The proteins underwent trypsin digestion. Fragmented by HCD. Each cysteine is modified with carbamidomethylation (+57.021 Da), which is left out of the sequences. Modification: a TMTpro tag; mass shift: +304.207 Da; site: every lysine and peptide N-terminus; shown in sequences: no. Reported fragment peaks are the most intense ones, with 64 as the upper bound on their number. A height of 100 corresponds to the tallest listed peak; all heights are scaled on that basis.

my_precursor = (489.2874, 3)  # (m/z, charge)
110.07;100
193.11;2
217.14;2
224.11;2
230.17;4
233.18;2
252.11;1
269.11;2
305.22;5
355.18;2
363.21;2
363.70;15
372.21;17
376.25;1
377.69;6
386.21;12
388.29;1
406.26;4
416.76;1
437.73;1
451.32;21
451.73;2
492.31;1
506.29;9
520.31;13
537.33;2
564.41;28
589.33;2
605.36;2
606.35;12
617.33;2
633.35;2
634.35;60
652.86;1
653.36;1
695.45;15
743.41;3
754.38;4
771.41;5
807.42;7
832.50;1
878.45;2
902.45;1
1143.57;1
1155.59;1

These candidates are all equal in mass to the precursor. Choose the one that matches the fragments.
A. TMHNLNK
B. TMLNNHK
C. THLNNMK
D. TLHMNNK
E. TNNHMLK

The answer is E.

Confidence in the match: 99%
Fragment matches: 110.07 is imm. H, 224.11 is int NH-28, 252.11 is int NH, 269.11 is int HM, 305.22 is whole tag, 377.69 is b4-17(2+), 386.21 is b4(2+), 406.26 is b1, 416.76 is y4(2+), 451.32 is y1, 451.73 is b5(2+), 492.31 is a2, 520.31 is b2, 564.41 is y2, 606.35 is a3, 617.33 is b3-17, 634.35 is b3, 695.45 is y3, 743.41 is a4, 754.38 is b4-17, 771.41 is b4, 832.50 is y4, 902.45 is b5